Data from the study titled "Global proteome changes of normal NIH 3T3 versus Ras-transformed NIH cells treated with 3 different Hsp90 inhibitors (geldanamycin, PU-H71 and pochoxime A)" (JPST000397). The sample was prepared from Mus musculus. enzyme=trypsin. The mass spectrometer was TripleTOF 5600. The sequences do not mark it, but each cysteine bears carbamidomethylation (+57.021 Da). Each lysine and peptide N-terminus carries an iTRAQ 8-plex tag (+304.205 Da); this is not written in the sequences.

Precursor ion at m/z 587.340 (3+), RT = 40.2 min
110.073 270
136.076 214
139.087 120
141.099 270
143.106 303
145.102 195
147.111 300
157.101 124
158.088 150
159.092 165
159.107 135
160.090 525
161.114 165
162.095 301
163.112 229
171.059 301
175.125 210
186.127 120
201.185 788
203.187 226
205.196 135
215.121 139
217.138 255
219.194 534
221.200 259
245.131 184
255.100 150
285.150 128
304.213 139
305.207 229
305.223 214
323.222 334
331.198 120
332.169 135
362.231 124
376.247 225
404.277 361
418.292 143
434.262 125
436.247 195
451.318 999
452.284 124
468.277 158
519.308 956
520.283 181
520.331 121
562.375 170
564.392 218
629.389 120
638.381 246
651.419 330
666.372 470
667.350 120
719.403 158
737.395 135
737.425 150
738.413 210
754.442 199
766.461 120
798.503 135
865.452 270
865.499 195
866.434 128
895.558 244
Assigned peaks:
451.32  y1
564.39  y2
798.50  y4
895.56  y5
404.28  b1
519.31  b2
666.37  b3
737.43  b4
719.40  b4-H2O
638.38  a3
Likeliest peptide: VDFAQPFSLK
Reliability: 99%
Mods: only the fixed ones
Backbone bonds with an ion: 8 of 9
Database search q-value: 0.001
Protein's organism: Mus musculus
Measured neutral mass: 1758.998 Da
Order not fixed by the main ion series: F7-S8